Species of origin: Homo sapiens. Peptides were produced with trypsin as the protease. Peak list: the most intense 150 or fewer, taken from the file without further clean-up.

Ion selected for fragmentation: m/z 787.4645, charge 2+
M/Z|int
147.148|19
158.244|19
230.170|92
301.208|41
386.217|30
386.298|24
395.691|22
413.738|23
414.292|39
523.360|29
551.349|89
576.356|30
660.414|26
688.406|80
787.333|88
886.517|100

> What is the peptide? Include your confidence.
  [TMT6plex]-AIHHPNVAEK[TMT6plex] (0.99)

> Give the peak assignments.
y_3 576.356, y_6 886.517, b_1 301.208, b_2 414.292, b_3 551.349, b_4 688.406, a_2 386.298, a_3 523.360, a_4 660.414, tag ion 230.170

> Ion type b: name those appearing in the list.
b1, b2, b3 and b4.

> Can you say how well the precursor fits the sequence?
The calculated m/z is 787.4644, so the error is +0.2 ppm.

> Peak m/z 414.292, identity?
m/z 414.292 represents b_2, namely the first 2 residues (AI), charge 1+.